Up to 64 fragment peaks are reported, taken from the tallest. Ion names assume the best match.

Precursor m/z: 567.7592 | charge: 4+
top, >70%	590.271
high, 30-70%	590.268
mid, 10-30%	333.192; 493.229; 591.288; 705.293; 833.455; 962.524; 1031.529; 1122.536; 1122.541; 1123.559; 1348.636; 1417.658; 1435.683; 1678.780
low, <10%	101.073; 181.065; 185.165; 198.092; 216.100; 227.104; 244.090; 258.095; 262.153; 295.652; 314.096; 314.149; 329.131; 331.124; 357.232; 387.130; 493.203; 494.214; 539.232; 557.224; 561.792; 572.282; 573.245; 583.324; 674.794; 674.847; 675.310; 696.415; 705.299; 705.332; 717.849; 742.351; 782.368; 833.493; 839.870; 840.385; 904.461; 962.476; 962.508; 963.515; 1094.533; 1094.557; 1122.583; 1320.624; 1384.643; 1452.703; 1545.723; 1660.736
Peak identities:
y5: 590.27
b11: 1348.64
b9: 1122.54
b12: 1435.68
b14: 1678.78
b12-H2O: 1417.66
y3: 333.19
b7: 833.46
b14-H2O: 1660.74
b8 isotope: 963.52
b8: 962.51
b13-H2O: 1545.72
int. PE: 227.10
b14 2+: 839.87
y5-NH3: 573.25
b6: 696.42
int. SQ: 216.10
b5: 583.32
b13 2+: 782.37
y2: 262.15
int. PESQD: 557.22
int. PC(+57.02)A: 329.13
b3: 357.23
y6: 705.30
int. SQD: 331.12
Candidates, best first:
1. SLRPEIHEC(+57.02)PESQDPC(+57.02)ASR	99%
PTMs: carbamidomethylation on C9 and carbamidomethylation on C16
Molecular formula: C91H146N30O34S2
Calculated monoisotopic mass: 2267.0059 Da
Precursor error: +0.8 ppm
Explained intensity: 54%
Bonds covered: 12 of 18
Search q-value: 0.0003
Precursor neutral mass: 2267.008 Da
Stretches of unproven order: S1-R3, P4-E5, P10-E11, P15-C16, S18-R19

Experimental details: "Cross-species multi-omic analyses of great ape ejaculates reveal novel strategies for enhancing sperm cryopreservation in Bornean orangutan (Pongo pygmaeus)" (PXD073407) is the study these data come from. Species listed for the study: Pan troglodytes and Pongo pygmaeus. Sample conditions: material: sperm cells. Protein cleavage by trypsin. The spectra were recorded on Orbitrap Fusion.